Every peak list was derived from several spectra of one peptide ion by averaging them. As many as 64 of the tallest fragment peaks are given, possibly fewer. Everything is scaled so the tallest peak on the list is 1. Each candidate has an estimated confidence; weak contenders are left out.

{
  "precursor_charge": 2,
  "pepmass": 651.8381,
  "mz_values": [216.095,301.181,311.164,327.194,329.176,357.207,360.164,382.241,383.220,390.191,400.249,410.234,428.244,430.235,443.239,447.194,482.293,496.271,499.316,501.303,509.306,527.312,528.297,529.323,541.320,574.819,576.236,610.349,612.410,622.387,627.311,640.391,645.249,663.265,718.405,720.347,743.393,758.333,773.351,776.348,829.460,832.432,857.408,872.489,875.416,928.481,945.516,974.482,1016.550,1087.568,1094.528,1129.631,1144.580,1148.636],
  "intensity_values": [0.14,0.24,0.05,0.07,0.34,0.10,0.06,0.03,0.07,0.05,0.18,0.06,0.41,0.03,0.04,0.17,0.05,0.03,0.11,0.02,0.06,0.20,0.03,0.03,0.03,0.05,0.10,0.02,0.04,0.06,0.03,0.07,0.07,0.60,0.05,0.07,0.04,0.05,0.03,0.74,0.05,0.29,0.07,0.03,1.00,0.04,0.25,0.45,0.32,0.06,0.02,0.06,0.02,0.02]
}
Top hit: TGGLVVLSESFGH
Assignment confidence: 99%
Lower-ranked matches: none found
Formula: C58H91N15O19
Bonds covered: 9 of 12
Peak annotations:
  216.095 b3+
  301.181 a4+
  311.164 b4-H2O+
  327.194 int. GGLV
  329.176 b4+
  360.164 y3+
  400.249 a5+
  410.234 b5-H2O+
  428.244 b5+
  447.194 y4+
  499.316 a6+
  509.306 b6-H2O+
  527.312 b6+
  576.236 y5+
  622.387 b7-H2O+
  640.391 b7+
  645.249 y6-H2O+
  663.265 y6+
  758.333 y7-H2O+
  776.348 y7+
  857.408 y8-H2O+
  875.416 y8+
  974.482 y9+
  1087.568 y10+
  1144.580 y11+

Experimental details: The sample was obtained from Zea mays. The peptide ions were fragmented by CID.